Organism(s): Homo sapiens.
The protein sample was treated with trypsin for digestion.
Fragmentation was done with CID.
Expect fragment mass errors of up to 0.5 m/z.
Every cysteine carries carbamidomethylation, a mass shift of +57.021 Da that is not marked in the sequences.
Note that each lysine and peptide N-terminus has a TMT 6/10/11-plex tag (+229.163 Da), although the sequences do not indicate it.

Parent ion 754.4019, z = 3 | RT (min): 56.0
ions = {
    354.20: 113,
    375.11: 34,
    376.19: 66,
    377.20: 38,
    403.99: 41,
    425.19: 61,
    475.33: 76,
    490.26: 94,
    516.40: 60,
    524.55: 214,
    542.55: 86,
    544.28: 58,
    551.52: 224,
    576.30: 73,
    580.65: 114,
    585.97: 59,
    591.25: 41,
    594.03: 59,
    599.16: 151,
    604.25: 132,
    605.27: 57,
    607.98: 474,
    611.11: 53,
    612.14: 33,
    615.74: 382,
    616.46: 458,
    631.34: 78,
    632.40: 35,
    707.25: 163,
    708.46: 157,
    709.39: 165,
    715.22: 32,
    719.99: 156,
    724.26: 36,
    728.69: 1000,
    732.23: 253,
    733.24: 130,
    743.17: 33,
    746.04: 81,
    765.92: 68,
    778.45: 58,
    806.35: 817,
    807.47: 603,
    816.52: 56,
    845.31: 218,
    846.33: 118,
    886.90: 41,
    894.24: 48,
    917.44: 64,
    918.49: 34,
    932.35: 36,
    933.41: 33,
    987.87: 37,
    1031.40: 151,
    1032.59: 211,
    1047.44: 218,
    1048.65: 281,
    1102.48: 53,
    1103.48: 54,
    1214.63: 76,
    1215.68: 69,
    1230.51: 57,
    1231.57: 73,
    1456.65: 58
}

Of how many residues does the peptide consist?
Residues: 18.

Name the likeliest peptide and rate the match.
GSVAYVPQQAWIQNDSLR
Conf.: confident, 99%

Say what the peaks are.
375.11 -> y3, 490.26 -> y4, 604.25 -> y5, 732.23 -> y6, 845.31 -> y7, 1031.40 -> y8, 1102.48 -> y9, 551.52 -> y9++, 728.69 -> y12++, 544.28 -> b4, 707.25 -> b5, 354.20 -> b5++, 806.35 -> b6, 580.65 -> b9++, 715.22 -> y6-NH3, 615.74 -> y10++ or b10++, 605.27 -> y5 isotope, 733.24 -> y6 isotope, 846.33 -> y7 isotope

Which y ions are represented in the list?
y3, y4, y5, y6, y7, y8, y9 and y12.

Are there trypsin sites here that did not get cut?
Zero.